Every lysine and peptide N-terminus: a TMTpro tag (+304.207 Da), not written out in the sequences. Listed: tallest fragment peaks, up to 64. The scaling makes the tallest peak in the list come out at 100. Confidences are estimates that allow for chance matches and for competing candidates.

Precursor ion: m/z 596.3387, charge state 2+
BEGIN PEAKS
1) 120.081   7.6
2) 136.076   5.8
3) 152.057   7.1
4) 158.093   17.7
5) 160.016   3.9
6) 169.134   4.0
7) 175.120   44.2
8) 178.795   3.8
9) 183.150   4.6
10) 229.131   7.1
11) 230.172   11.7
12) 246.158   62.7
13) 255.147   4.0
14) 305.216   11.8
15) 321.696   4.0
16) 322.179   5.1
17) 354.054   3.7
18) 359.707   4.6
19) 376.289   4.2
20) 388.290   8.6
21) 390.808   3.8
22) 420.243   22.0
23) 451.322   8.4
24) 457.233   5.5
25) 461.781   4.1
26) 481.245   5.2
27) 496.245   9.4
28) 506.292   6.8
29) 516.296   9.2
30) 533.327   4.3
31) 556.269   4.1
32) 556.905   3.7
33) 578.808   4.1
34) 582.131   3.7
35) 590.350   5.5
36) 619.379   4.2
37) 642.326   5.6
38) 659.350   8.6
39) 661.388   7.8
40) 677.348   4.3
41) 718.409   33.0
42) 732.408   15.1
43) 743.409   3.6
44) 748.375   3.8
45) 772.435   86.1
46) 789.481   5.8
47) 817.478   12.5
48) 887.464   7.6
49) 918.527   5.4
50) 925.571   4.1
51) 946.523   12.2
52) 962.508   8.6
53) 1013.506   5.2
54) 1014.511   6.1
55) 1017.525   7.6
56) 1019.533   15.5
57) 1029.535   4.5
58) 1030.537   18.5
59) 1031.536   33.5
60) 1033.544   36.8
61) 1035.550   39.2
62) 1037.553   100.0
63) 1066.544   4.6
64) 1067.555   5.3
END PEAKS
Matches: {"DLGAGVEAR": "firm, 99%"}
Mods: only the fixed ones | Chemical formula: C44[13C]7H87N13[15N]2O17 | Precursor mass error: +4.1 ppm | Matched intensity: 42% | Cleavages seen: 8 of 8 | Protein's organism: Mus musculus
Identified fragments:
BEGIN PEAKS
1) 120.081   7.6 n/a
2) 136.076   5.8 n/a
3) 152.057   7.1 n/a
4) 158.093   17.7 y1-NH3
5) 160.016   3.9 n/a
6) 169.134   4.0 n/a
7) 175.120   44.2 y1
8) 178.795   3.8 n/a
9) 183.150   4.6 n/a
10) 229.131   7.1 y2-NH3
11) 230.172   11.7 n/a
12) 246.158   62.7 y2
13) 255.147   4.0 n/a
14) 305.216   11.8 cleaved tag
15) 321.696   4.0 n/a
16) 322.179   5.1 n/a
17) 354.054   3.7 n/a
18) 359.707   4.6 n/a
19) 376.289   4.2 n/a
20) 388.290   8.6 n/a
21) 390.808   3.8 n/a
22) 420.243   22.0 b1
23) 451.322   8.4 n/a
24) 457.233   5.5 n/a
25) 461.781   4.1 n/a
26) 481.245   5.2 n/a
27) 496.245   9.4 n/a
28) 506.292   6.8 n/a
29) 516.296   9.2 n/a
30) 533.327   4.3 b2
31) 556.269   4.1 n/a
32) 556.905   3.7 n/a
33) 578.808   4.1 n/a
34) 582.131   3.7 n/a
35) 590.350   5.5 b3
36) 619.379   4.2 n/a
37) 642.326   5.6 y7-NH3
38) 659.350   8.6 y7
39) 661.388   7.8 b4
40) 677.348   4.3 n/a
41) 718.409   33.0 b5
42) 732.408   15.1 n/a
43) 743.409   3.6 n/a
44) 748.375   3.8 n/a
45) 772.435   86.1 y8
46) 789.481   5.8 a6
47) 817.478   12.5 b6
48) 887.464   7.6 n/a
49) 918.527   5.4 a7
50) 925.571   4.1 n/a
51) 946.523   12.2 b7
52) 962.508   8.6 n/a
53) 1013.506   5.2 n/a
54) 1014.511   6.1 n/a
55) 1017.525   7.6 n/a
56) 1019.533   15.5 n/a
57) 1029.535   4.5 n/a
58) 1030.537   18.5 n/a
59) 1031.536   33.5 n/a
60) 1033.544   36.8 n/a
61) 1035.550   39.2 n/a
62) 1037.553   100.0 n/a
63) 1066.544   4.6 n/a
64) 1067.555   5.3 n/a
END PEAKS

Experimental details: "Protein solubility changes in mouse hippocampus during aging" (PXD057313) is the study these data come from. Sampled organism(s): Mus musculus. Protease for the digest: trypsin. Fragment spectra were generated by HCD and measured on Orbitrap Exploris 480.